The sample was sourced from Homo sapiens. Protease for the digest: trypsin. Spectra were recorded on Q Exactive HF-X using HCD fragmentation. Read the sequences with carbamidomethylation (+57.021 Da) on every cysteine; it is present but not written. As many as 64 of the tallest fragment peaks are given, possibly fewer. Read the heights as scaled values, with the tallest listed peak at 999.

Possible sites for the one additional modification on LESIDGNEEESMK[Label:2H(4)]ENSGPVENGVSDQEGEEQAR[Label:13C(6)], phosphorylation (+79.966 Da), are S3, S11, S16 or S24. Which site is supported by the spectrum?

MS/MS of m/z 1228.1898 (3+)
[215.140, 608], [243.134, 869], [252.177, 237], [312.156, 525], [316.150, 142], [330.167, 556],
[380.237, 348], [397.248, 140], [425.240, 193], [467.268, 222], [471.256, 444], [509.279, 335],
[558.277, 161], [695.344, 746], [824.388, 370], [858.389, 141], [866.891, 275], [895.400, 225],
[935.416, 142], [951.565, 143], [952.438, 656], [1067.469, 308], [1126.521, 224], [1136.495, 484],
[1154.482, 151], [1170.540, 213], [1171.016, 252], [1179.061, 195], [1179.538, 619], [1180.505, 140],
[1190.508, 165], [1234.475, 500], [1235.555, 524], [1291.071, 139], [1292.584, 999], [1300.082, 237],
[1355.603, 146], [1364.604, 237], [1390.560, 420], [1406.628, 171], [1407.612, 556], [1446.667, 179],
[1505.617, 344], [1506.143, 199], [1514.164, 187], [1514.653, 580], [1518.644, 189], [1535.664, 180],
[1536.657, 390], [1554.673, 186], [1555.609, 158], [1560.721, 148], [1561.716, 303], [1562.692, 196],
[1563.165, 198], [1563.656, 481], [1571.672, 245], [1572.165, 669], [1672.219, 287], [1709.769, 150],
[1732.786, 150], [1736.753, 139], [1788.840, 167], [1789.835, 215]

LESIDGNEEESMK[Label:2H(4)]ENSGPVENGVS[Phospho]DQEGEEQAR[Label:13C(6)], modified at S24. Fits S24, not S16: y(10) at 1234.475 and y(12) at 1390.560. Localization to S24 is in line with y(10) at 1234.475, y(12) at 1390.560 and b(15) at 1709.769; localization to S11 is not. Putting the modification on S24 matches b(3) at 330.167, y(10) at 1234.475 and y(12) at 1390.560; putting it on S3 does not.

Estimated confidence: firm, 99%
Peak assignments:
215.140  a(2)
243.134  b(2)
252.177  y(2)
312.156  b(3)-H2O
316.150  int(SID)
330.167  b(3)
380.237  y(3)
425.240  b(4)-H2O
509.279  y(4)
558.277  b(5)
695.344  y(6)
824.388  y(7)
858.389  b(8)
935.416  y(8)-NH3
952.438  y(8)
1067.469  y(9)
1136.495  y(10)-H3PO4
1190.508  y(32)+++
1234.475  y(10)
1235.555  y(11)-H3PO4
1292.584  y(12)-H3PO4
1390.560  y(12)
1406.628  y(13)-H3PO4
1514.164  y(28)-H3PO4++
1514.653  y(28)-H3PO4++ isotope
1535.664  y(14)-H3PO4
1563.165  y(28)++
1563.656  y(28)++ isotope
1571.672  y(29)-H3PO4++
1572.165  y(29)-H3PO4++ isotope
1709.769  b(15)